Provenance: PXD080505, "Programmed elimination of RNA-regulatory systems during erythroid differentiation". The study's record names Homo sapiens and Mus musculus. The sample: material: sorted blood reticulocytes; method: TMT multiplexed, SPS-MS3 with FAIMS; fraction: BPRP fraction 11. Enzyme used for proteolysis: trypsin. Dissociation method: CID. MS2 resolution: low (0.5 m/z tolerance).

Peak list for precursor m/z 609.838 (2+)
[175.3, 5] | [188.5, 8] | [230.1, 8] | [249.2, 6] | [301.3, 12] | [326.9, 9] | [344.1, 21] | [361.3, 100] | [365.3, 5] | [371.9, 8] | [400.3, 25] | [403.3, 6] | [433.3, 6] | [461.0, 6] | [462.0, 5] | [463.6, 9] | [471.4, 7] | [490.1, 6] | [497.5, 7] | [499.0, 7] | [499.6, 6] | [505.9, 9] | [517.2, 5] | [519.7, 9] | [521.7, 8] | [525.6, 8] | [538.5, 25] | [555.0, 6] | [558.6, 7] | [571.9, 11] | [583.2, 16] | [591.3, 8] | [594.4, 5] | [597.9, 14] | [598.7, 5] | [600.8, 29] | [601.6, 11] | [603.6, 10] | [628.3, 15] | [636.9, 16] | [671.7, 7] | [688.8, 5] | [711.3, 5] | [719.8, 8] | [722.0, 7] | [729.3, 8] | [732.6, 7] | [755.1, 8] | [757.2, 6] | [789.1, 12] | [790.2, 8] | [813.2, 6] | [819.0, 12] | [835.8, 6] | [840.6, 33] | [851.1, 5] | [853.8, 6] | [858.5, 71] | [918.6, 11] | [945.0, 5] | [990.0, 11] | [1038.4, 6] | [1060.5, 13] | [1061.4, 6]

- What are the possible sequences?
    (tmt)-AVVETEWR (0.99)

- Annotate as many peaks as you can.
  {"y1": 175.3, "b1": 301.3, "y2-NH3": 344.1, "y2": 361.3, "b2": 400.3, "a3": 471.4, "y3": 490.1, "y4": 591.3, "precursor-H2O^2+": 600.8, "b4": 628.3, "b5": 729.3, "b6-H2O": 840.6, "b6": 858.5, "y7": 918.6}

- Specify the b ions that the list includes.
  b1, b2, b4, b5 and b6.

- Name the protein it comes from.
  Dematin (DMTN, Q08495, Homo sapiens), residues 199 to 206 (not unique: other genes encoding it, 1).

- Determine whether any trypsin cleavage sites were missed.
  No missed sites.